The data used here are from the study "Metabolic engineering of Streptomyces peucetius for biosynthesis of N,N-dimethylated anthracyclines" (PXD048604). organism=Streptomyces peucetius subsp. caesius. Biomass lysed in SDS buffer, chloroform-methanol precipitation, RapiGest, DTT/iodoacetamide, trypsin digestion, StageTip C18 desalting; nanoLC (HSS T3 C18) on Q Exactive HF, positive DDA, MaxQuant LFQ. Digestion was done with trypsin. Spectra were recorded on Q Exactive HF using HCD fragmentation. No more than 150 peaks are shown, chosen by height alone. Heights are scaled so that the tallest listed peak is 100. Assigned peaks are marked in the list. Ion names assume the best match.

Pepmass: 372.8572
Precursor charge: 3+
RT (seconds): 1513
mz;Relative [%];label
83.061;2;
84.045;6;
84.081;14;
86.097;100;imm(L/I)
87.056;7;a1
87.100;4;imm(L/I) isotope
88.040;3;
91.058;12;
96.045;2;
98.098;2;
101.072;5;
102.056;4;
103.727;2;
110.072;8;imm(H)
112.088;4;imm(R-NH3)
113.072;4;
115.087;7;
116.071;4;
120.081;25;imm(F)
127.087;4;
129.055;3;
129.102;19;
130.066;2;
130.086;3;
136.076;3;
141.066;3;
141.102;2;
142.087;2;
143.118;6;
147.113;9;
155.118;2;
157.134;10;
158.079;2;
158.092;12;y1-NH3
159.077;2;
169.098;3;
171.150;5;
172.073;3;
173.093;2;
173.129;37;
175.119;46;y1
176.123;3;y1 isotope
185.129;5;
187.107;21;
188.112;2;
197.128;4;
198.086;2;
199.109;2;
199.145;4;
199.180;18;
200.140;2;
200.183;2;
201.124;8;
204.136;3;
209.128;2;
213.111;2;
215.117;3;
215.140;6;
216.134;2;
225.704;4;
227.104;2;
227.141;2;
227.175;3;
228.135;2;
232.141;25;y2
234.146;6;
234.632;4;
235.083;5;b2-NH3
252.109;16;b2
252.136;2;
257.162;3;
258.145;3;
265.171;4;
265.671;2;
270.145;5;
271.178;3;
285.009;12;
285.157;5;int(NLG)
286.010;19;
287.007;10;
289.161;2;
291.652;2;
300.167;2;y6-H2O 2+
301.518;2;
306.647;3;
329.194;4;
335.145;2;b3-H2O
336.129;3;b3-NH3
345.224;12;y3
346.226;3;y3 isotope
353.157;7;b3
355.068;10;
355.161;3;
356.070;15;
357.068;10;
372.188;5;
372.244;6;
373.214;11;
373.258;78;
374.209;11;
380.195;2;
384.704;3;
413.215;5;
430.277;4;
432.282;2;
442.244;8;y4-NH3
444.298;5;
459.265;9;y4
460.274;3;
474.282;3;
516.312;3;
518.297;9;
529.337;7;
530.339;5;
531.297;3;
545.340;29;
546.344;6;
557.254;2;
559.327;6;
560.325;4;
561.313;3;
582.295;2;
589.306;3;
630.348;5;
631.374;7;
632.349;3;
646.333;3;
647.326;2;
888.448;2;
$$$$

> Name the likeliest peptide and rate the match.
NHTFGTNLGR, probability 99%

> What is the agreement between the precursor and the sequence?
By calculation the m/z is 372.8563, which means an error of +2.3 ppm.

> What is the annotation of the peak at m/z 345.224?
Peak m/z 345.224 -> y3: the last 3 residues (LGR), charge 1+.

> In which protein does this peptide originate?
Glycerol-3-phosphate dehydrogenase [NAD(P)+] (gpsA, A0ABY6IG04), residues 259 to 268.